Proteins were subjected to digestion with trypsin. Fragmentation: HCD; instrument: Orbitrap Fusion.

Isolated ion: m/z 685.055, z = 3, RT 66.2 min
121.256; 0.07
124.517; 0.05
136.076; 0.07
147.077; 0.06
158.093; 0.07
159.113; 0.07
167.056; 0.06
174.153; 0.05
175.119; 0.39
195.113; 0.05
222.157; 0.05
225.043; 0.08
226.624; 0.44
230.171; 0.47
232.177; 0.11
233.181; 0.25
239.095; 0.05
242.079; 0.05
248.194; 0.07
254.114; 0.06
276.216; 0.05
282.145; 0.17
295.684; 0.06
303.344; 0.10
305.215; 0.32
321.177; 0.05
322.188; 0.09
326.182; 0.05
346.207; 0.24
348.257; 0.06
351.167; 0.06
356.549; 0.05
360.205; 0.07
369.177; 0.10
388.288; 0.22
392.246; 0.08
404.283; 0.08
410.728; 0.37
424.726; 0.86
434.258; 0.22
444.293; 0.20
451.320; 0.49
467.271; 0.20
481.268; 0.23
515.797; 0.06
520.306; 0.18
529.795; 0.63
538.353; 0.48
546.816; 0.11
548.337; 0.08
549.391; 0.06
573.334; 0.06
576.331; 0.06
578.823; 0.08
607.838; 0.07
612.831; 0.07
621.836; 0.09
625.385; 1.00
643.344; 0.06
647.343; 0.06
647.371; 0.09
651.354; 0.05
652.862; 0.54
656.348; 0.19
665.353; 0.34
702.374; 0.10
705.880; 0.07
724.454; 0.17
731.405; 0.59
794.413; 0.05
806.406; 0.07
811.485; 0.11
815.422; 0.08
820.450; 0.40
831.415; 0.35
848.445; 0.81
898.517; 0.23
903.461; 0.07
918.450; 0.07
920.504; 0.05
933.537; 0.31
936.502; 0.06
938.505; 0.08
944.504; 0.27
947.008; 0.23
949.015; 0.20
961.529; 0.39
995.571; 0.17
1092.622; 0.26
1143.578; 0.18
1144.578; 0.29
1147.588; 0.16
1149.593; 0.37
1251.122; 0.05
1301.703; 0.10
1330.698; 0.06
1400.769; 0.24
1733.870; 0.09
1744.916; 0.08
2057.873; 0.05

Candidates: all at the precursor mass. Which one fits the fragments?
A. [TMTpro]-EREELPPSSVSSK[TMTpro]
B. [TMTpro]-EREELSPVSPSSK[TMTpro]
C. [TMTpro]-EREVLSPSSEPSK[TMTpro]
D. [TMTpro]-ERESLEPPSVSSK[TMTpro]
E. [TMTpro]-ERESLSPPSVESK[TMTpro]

[TMTpro]-EREELPPSSVSSK[TMTpro], candidate A. Matched b and y ions by option: 19 for A, 12 for B, 6 for C, 10 for D and 5 for E.

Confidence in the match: confident, 99%
Peak assignments:
mz,ion
195.113,PP internal
282.145,PPS internal
295.684,b2++
305.215,tag ion
360.205,b3++
369.177,PPSS internal
424.726,b4++
434.258,b1
451.320,y1
481.268,b5++
529.795,b6++
538.353,y2
546.816,y8++
573.334,b2-NH3
612.831,b8-H2O++
621.836,b8++
625.385,y3
656.348,b9-H2O++
665.353,b9++
702.374,b3-NH3
705.880,b10-H2O++
724.454,y4
811.485,y5
820.450,a4
831.415,b4-NH3
848.445,b4
898.517,y6
933.537,a5
944.504,b5-NH3
961.529,b5
995.571,y7
1092.622,y8